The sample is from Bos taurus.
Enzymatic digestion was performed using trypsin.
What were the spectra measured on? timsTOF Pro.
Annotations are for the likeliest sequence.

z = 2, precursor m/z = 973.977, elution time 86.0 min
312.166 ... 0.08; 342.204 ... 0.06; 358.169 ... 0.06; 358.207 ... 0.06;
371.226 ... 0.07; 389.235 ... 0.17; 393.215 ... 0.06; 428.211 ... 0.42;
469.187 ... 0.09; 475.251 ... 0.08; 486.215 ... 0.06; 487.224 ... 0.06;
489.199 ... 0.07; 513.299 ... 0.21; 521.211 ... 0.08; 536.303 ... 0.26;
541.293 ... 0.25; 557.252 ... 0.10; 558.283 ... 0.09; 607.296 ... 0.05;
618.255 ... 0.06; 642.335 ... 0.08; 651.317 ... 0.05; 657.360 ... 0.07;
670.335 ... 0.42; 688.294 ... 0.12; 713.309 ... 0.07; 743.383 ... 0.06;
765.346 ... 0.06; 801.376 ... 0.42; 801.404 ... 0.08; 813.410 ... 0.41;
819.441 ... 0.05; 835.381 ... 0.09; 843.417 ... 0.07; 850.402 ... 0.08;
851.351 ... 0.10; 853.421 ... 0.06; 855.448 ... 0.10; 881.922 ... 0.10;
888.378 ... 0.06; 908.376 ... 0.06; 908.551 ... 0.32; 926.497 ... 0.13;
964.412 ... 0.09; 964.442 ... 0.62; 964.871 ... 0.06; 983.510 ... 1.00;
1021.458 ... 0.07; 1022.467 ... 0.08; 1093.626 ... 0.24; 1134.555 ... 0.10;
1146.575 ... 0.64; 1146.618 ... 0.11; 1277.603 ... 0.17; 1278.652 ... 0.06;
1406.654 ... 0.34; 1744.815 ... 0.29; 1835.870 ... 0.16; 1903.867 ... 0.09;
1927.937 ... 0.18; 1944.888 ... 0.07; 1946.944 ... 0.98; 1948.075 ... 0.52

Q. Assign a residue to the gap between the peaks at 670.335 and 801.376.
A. The gap equals 131.041 and corresponds to methionine (M), which has a residue mass of 131.040.

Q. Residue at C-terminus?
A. Lysine, symbol K.

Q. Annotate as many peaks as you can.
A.
m/z 389.235: y(3)
m/z 536.303: y(4)
m/z 813.410: y(6)
m/z 926.497: y(7)
m/z 983.510: y(8)
m/z 1146.575: y(9)
m/z 1277.603: y(10)
m/z 1406.654: y(11)
m/z 881.922: y(14)²⁺
m/z 428.211: b(4)
m/z 541.293: b(5)
m/z 670.335: b(6)
m/z 801.376: b(7)
m/z 964.442: b(8)
m/z 1021.458: b(9)
m/z 371.226: y(3)-H2O
m/z 1744.815: y(14)-H2O
m/z 513.299: a(5)
m/z 1946.944: parent
m/z 486.215: internal QDLE
m/z 489.199: internal DLEM
m/z 1022.467: b(9) 13C

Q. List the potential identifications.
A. IAQDLEMYGINYFEIK
Reliability: confident, 99%

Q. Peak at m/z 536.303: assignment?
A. Peak m/z 536.303 -> y(4): the last 4 residues (FEIK), charge 1+.

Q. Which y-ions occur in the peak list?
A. y3, y4, y6, y7, y8, y9, y10, y11 and y14.

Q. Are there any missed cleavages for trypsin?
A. No missed sites.